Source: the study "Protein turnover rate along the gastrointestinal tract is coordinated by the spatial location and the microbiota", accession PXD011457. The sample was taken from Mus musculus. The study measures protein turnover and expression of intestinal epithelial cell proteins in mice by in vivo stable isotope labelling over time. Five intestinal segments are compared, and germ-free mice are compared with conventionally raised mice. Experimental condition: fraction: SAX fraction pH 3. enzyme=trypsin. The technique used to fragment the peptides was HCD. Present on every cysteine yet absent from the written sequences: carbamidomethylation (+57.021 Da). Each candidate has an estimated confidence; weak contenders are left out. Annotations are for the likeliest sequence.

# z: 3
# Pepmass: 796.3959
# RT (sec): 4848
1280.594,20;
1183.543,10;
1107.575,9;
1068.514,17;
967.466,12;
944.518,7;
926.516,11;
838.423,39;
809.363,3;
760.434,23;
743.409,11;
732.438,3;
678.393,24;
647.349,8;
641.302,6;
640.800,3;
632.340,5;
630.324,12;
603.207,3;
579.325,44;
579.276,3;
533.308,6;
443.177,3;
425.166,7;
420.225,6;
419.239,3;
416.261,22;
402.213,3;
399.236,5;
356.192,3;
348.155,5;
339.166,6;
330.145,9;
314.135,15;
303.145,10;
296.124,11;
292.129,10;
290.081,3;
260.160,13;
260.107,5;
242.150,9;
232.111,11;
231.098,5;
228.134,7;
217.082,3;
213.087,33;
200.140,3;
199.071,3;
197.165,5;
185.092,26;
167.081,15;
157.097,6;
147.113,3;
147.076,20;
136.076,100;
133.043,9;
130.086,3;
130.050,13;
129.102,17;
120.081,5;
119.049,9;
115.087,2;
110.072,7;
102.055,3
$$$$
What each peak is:
147.076  y1 +Q
260.160  y2 +L
416.261  y3 +R
579.325  y4 +Y
678.393  y5 +V
838.423  y6 +C
967.466  y7 +E
1068.514  y8 +T
1183.543  y9 +D
1280.594  y10 +P
640.800  y10 2+
420.225  b3 +KYQ
533.308  b4 +L
647.349  b5 +N
760.434  b6 +L
944.518  b8 +PS
1107.575  b9 +Y
130.050  y1-NH3
242.150  y2-H2O
399.236  y3-NH3
402.213  b3-H2O
630.324  b5-NH3
743.409  b6-NH3
926.516  b8-H2O
732.438  a6
157.097  int PS-CO
167.081  int PS-H2O
185.092  int PS
199.071  int DT-H2O
200.140  int LN-CO
213.087  int PD
217.082  int DT
228.134  int LN
231.098  int TE
232.111  int CV-CO
260.107  int CV
290.081  int EC
292.129  int YQ
296.124  int PDT-H2O
314.135  int PDT
330.145  int PSY-H2O
348.155  int PSY
356.192  int QLN
419.239  int VYR
443.177  int PDTE
603.207  int PDTEC
102.055  E immonium
133.043  C(cam) immonium
136.076  Y immonium
Ranked matches:
- KYQLNLPSYPDTECVYRLQ [0.99]
Modifications: only the fixed ones
Precursor error: +1.3 ppm
Explained intensity: 87%
Cleavages seen: 15 of 18
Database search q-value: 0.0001
Protein match: NAD(P)H-hydrate epimerase (Naxe, Q8K4Z3)
Position in protein: 264-282
Species: Mus musculus
Residues the ladder does not order: K1-Q3, P7-S8